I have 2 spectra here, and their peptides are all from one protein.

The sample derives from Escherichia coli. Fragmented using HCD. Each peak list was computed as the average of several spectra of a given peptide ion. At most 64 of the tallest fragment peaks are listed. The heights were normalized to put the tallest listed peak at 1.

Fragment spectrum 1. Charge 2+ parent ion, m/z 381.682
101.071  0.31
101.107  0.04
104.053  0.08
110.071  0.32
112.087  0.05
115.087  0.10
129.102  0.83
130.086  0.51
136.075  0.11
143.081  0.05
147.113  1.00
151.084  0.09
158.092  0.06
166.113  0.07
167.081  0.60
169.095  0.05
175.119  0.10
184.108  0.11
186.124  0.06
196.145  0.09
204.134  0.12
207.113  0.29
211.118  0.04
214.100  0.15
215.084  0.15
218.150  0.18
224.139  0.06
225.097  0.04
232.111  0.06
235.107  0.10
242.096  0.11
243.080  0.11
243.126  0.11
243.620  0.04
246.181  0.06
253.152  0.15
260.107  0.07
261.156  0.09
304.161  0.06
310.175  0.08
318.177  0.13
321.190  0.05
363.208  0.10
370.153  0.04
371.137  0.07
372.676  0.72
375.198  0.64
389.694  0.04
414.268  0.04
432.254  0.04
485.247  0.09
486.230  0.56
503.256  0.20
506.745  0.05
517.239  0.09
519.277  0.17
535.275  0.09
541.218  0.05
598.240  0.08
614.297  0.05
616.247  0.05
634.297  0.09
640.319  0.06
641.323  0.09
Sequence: QMQGGGGK
Chance of being right: 0.99
Ions assigned:
- 101.07: a1
- 101.11: immonium K
- 104.05: immonium M
- 129.10: y1-H2O
- 130.09: y1-NH3
- 147.11: y1
- 186.12: y2-H2O
- 204.13: y2
- 232.11: a2
- 242.10: b2-H2O
- 243.08: b2-NH3
- 243.62: y6-NH3++
- 260.11: b2
- 261.16: y3
- 318.18: y4
- 370.15: b3-H2O
- 371.14: b3-NH3
- 372.68: precursor-H2O++
- 375.20: y5
- 486.23: y6-NH3
- 503.26: y6
- 541.22: b6-H2O
- 598.24: b7-H2O
- 616.25: b7
- 634.30: y7

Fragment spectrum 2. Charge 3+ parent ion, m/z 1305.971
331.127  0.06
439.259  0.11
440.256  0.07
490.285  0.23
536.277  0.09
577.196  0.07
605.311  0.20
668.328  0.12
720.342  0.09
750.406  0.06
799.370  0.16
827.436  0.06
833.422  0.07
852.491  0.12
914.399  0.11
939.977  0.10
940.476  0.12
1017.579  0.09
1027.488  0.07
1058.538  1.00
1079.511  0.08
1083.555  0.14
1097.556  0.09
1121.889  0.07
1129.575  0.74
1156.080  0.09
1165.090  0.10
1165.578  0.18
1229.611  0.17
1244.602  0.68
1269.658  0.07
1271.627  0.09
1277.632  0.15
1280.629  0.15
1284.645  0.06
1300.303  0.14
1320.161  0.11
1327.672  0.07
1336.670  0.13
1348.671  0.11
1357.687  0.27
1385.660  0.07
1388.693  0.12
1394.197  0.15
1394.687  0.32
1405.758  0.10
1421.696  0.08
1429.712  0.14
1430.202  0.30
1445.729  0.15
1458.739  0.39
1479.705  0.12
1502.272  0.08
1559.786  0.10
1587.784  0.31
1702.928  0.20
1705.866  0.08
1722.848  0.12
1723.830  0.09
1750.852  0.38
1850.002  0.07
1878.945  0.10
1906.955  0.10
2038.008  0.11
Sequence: Q[-17.0265]LLTDNMDILHAMKDALMKYETIDAPQIDDLMAR
Chance of being right: 0.99
Ions assigned:
- 331.13: internal TDN
- 439.26: b4
- 440.26: b4 isotope
- 490.29: y4
- 536.28: b5-H2O
- 605.31: y5
- 668.33: b6
- 720.34: y6
- 799.37: b7
- 833.42: y7
- 914.40: b8
- 939.98: y16++
- 940.48: y16++ isotope
- 1027.49: b9
- 1058.54: y9
- 1083.56: b19++
- 1097.56: y19++
- 1129.58: y10
- 1156.08: b20-H2O++
- 1165.09: b20++
- 1165.58: b20++ isotope
- 1229.61: b21++
- 1244.60: y11
- 1271.63: b22-NH3++
- 1277.63: b11
- 1284.65: y22++
- 1300.30: precursor-NH3+++
- 1320.16: y23++
- 1327.67: b23-H2O++
- 1336.67: b23++
- 1348.67: b12
- 1357.69: y12
- 1385.66: b24-NH3++
- 1388.69: y24++
- 1394.20: b24++
- 1394.69: b24++ isotope
- 1429.71: b25++
- 1430.20: b25++ isotope
- 1458.74: y13
- 1479.71: b13
- 1587.78: y14
- 1722.85: b15
- 1723.83: b15 isotope
- 1750.85: y15
- 1878.95: y16
- 1906.96: b17
- 2038.01: b18

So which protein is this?
ATP-dependent zinc metalloprotease FtsH (ftsH, P0AAI3).

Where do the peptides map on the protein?
QMQGGGGK (122-129), QLLTDNMDILHAMKDALMKYETIDAPQIDDLMAR (562-595).

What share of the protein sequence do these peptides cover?
The peptides cover 42 of the 644 residues, i.e. 7%.